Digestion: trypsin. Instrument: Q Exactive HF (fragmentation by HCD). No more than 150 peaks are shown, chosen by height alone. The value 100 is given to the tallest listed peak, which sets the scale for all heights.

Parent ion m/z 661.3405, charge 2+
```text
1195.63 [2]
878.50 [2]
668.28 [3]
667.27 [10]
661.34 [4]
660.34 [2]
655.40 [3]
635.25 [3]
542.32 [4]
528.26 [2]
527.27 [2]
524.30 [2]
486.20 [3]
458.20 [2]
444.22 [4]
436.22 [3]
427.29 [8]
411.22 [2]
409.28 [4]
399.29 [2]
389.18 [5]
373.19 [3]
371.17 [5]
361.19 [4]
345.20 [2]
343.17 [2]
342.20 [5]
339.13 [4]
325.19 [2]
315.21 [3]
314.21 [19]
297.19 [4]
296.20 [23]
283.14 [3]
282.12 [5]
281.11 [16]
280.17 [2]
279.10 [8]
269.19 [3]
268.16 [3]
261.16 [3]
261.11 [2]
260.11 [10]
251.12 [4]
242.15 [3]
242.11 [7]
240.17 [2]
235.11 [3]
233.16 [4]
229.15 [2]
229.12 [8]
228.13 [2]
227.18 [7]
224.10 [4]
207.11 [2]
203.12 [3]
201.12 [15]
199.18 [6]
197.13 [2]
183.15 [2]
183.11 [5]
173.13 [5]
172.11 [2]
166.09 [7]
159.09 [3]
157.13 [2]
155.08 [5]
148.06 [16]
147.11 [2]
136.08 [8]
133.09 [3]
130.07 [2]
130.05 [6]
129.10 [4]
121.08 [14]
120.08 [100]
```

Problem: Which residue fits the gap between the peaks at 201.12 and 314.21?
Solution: Gap of 113.09 observed, consistent with residue mass 113.08 for leucine or isoleucine (L/I).

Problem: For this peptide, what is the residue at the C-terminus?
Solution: E = glutamate.

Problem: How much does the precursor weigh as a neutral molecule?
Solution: Applying (m/z − 1.00728) × 2 yields 1320.666 Da.

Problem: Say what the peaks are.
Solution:
148.06	y1 +E
667.27	y6
201.12	b2 +IS
314.21	b3 +L
427.29	b4 +L
655.40	b6 +LD
130.05	y1-H2O
183.11	b2-H2O
296.20	b3-H2O
409.28	b4-H2O
878.50	b9-H2O
173.13	a2
399.29	a4
661.34	prec^2
155.08	PG internal
199.18	LL-CO internal
207.11	SF-CO internal
224.10	PGS-H2O internal
227.18	LL internal
229.12	LD internal
235.11	SF internal
242.11	PGS internal
342.20	LLD internal
389.18	PGSF internal
120.08	imm(F)
121.08	imm(F) iso1
315.21	b3 iso1
668.28	y6 iso1

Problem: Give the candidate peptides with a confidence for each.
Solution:
- ISLLLDPGSFME | firm, 99%